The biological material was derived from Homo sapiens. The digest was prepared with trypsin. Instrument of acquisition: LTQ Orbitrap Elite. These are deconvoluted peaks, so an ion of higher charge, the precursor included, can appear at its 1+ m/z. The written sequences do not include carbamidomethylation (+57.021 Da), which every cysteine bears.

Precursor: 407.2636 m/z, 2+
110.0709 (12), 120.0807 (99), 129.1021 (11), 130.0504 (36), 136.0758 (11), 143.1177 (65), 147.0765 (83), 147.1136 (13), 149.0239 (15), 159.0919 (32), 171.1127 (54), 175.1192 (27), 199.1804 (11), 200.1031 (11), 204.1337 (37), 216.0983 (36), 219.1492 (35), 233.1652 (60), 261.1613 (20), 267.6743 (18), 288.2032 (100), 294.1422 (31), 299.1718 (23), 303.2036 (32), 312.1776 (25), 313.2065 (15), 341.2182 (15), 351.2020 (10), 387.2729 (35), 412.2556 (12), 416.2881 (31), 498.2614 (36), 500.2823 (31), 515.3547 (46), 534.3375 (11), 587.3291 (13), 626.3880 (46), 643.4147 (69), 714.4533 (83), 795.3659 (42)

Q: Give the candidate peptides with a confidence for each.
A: VAQVLVGK (99%)

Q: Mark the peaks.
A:
129.1021  y1-H2O
143.1177  a2
147.1136  y1
171.1127  b2
204.1337  y2
299.1718  b3
303.2036  y3
341.2182  internal QVL
412.2556  internal AQVL
416.2881  y4
515.3547  y5
626.3880  y6-NH3
643.4147  y6
714.4533  y7

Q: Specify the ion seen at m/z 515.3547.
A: The peak at m/z 515.3547 is assigned to y5, which represents the last 5 residues (VLVGK), charge 1+.

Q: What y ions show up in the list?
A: y1, y2, y3, y4, y5, y6 and y7.